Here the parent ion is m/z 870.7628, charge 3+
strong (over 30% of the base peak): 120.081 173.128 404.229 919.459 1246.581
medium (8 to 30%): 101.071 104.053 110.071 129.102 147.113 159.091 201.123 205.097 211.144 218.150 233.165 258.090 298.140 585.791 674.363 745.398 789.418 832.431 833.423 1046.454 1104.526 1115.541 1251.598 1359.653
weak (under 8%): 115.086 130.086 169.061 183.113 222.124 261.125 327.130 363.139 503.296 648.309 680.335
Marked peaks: y1 = 147.113; y2 = 218.150; y3 = 404.229; y4 = 503.296; y6 = 674.363; y7 = 745.398; y8 = 832.431; y9 = 919.459; y11 = 1104.526; y12 = 1251.598; b2 = 201.123; b7 = 789.418; b10 = 1115.541; b11 = 1246.581; b12 = 1359.653; b12^2 = 680.335; y1-H2O = 129.102; y1-NH3 = 130.086; b2-H2O = 183.113; a2 = 173.128; internal FG = 205.097; internal PDN = 327.130; imm(Q) = 101.071; imm(M) = 104.053; imm(F) = 120.081; imm(W) = 159.091
Candidate: SIGDLFRPDNMIFGQSSAGNVWAK
Assignment confidence: 0.99
Modified residues: none
Mass error: -1.2 ppm
Intensity explained: 85%
Cleavage: one end was not made by the enzyme

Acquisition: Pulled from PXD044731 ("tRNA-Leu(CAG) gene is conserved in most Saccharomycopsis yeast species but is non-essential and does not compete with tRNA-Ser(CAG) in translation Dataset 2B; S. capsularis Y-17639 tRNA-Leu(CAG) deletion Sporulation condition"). Origin (species): Saccharomycopsis capsularis. Experimental condition: strain: NRRL Y-17639; genotype: tRNA-Leu(CAG) deletion; material: cells; treatment: sporulation condition; medium: YM agar; time: 24 days at 25 °C. Proteins were digested with trypsin. The mass spectrometer was Q Exactive. Fragments with a clear isotope pattern were recalculated as singly charged ions.